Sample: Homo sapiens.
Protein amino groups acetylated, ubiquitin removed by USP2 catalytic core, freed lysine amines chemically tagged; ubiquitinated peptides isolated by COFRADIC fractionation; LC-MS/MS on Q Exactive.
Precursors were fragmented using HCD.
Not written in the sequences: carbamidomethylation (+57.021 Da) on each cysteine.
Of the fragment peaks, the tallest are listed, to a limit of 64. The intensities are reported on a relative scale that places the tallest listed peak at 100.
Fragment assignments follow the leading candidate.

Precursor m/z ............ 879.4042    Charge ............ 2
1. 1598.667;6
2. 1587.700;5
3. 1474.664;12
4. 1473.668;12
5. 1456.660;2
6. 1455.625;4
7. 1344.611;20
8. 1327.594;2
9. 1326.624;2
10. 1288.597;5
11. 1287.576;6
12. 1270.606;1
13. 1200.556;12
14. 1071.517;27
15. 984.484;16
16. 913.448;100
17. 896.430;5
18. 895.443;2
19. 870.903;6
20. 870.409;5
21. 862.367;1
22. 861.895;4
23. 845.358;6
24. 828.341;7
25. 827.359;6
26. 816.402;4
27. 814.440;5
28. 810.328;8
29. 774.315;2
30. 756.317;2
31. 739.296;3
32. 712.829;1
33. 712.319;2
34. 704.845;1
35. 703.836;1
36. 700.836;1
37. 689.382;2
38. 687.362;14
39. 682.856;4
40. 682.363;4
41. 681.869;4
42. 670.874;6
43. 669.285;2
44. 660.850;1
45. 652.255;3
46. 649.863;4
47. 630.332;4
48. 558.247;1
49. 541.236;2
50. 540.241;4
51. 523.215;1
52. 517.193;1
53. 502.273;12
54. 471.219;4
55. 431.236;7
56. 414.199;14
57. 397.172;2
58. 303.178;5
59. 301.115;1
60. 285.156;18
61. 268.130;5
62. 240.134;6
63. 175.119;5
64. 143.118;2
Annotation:
ion	m/z
a1	143.118
y1	175.119
b2-NH3	268.130
b2	285.156
int NEG	301.115
y2	303.178
b3-NH3	397.172
b3	414.199
y3	431.236
b4	471.219
y4	502.273
b5-H2O	540.241
b5	558.247
y5	630.332
b6-H2O	669.285
y6	687.362
b7-H2O	756.317
b7	774.315
y7	816.402
b8-H2O	827.359
b8-NH3	828.341
b8	845.358
precursor-H2O++	870.409
precursor-NH3++	870.903
y8-H2O	895.443
y8-NH3	896.430
y8	913.448
y9	984.484
y10	1071.517
y11	1200.556
y12	1287.576
b13	1327.594
y13	1344.611
b14	1455.625
y14	1473.668
y14 M+1	1474.664
y15	1587.700
Best match: (+42.01)-KNEGSESAPEGQAQQR
Match confidence: firm
Chemical formula: C69H112N24O30 | Explained intensity: 81% | Source protein: Y-box-binding protein 1 (YBX1, P67809) | Taxon: Homo sapiens | Order not fixed by the main ion series: none